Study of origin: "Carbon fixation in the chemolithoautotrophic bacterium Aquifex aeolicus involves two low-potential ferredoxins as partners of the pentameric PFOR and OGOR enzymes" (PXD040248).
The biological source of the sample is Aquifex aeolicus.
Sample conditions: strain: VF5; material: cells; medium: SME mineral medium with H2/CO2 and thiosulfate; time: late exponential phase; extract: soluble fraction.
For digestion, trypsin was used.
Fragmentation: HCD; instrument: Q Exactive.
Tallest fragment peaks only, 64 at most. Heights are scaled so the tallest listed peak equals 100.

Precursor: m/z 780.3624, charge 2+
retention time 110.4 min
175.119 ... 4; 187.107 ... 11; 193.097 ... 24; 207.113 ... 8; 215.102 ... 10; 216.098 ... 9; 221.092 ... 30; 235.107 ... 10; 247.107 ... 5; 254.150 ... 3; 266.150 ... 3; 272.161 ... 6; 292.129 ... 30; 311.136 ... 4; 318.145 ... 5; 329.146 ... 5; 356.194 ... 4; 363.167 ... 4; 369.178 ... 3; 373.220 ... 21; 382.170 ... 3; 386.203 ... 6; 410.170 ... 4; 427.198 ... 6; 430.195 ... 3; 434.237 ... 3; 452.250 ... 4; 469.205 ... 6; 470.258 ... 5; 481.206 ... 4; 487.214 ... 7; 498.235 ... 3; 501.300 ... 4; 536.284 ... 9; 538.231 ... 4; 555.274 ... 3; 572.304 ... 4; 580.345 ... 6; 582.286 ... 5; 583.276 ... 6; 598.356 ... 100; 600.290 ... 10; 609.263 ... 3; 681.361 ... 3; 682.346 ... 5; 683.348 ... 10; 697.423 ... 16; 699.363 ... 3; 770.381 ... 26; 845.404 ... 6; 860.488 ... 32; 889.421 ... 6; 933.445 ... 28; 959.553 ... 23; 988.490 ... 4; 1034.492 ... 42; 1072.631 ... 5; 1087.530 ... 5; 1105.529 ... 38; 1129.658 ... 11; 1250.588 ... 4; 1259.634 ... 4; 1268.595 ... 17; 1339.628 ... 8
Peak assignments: 175.12: y(1), 373.22: y(3), 536.28: y(4), 683.35: y(5), 770.38: y(6), 933.45: y(7), 1034.49: y(8), 1105.53: y(9), 1268.60: y(10), 1339.63: y(11), 221.09: b(2), 292.13: b(3), 356.19: y(3)-NH3, 1250.59: y(10)-H2O, 609.26: b(6)-H2O, 193.10: a(2), 207.11: internal-YA-CO, 235.11: internal-YA, 311.14: internal-FY, 469.21: internal-YAYA
Putative IDs:
- GYAYATYSFYPTR [0.99]
Molecular formula: C75H98N16O21; Matched intensity: 47%; Backbone bonds with an ion: 10 of 12; Protein match: Insulinase family protein (ENJ61_03660, A0A7C5L958); Position in protein: 297-309; Observed mass: 1558.710 Da
Another precursor seems to contribute: DVNTGLVYVPPASVK (2+, m/z 779.93): 215.10: b(2), 329.15: b(3), 430.20: b(4), 487.21: b(5), 501.30: y(5), 598.36: y(6), 697.42: y(7), 699.36: b(7), 860.49: y(8), 959.55: y(9), 1072.63: y(10), 1129.66: y(11)